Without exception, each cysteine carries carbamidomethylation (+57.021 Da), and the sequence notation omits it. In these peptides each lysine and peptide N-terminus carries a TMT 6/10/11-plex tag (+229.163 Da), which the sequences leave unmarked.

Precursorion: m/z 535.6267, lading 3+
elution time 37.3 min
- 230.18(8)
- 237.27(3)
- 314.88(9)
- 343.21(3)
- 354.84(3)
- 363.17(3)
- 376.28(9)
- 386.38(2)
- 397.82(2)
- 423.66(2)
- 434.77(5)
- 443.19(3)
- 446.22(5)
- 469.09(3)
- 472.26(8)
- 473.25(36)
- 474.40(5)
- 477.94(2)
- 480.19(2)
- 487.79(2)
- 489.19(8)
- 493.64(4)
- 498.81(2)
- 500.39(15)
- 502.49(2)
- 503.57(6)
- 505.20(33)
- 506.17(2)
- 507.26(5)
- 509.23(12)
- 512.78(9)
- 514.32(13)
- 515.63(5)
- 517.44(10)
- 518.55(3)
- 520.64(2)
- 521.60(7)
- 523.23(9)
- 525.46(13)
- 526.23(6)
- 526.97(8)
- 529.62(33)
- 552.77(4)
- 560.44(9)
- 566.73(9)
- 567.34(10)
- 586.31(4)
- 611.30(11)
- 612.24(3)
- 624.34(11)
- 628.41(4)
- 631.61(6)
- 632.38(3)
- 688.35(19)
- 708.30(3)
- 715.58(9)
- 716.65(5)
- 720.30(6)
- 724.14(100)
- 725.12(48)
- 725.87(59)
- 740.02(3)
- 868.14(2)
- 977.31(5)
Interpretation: IERPCCSPK
Match probability: 99%
Also possible: none
Mods: only the fixed ones | Calculated monoisotopic mass: 1603.8580 Da | Precursor mass error: +0.2 ppm | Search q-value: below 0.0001 | Protein: Microtubule cross-linking factor 2 (Mtcl2, E1U8D0) | Taxon: Mus musculus | Neutral mass: 1603.858 Da
Fragment matches: 314.88: b3++; 343.21: b1; 376.28: y1; 472.26: b2; 473.25: y2; 474.40: y2 M+1; 489.19: y6++; 514.32: b6-H2O++; 523.23: b6++; 529.62: p-H2O+++; 560.44: y3; 566.73: b7++; 611.30: b3-NH3; 612.24: b3-NH3 M+1; 628.41: b3; 720.30: y4

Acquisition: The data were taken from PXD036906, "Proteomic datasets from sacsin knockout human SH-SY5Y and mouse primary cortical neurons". Organism of origin: Mus musculus. Protease used: trypsin. MS/MS fragmentation: CID. Expect fragment mass errors of up to 0.5 m/z.